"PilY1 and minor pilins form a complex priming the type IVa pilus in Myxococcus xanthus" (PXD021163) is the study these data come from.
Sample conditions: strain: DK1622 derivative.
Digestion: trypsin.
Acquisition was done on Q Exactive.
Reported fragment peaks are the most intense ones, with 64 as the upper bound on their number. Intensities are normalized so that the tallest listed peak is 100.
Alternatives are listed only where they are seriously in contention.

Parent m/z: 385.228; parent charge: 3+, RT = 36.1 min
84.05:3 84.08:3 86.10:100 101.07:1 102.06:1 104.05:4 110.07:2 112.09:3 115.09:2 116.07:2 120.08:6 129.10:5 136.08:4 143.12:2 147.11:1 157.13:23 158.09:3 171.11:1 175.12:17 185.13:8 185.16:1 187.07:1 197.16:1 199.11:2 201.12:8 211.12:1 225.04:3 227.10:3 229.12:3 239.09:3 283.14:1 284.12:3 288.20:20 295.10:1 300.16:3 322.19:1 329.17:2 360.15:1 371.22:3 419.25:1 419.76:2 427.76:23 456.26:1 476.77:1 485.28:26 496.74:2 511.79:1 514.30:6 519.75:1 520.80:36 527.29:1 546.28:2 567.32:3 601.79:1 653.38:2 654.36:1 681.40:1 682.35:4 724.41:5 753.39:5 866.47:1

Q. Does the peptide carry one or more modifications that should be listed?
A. No reportable modification.

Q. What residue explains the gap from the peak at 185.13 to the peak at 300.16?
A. The spacing of 115.03 matches aspartate (D), whose residue mass is 115.03.

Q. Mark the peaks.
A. imm(E-H2O) 84.05, imm(L/I) 86.10, imm(E) 102.06, imm(R-NH3) 112.09, a2 157.13, y1-NH3 158.09, y1 175.12, b2 185.13, int. AD 187.07, int. PE-CO 199.11, int. DL-CO 201.12, int. PE 227.10, int. DL 229.12, y2 288.20, b3 300.16, y6^2+ 371.22, y7-NH3^2+ 419.25, y7^2+ 427.76, int. DLAR 456.26, y8-NH3^2+ 476.77, y8^2+ 485.28, y9-H2O^2+ 511.79, y4 514.30, y9^2+ 520.80, y5-NH3 653.38, y6-NH3 724.41, b8 866.47

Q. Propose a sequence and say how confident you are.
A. LADLARPELR, 99%

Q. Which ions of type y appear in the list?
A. y1, y2, y4, y6, y7, y8 and y9.

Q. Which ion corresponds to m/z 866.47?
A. The peak at m/z 866.47 is assigned to b8, which represents the first 8 residues (LADLARPE), charge 1+.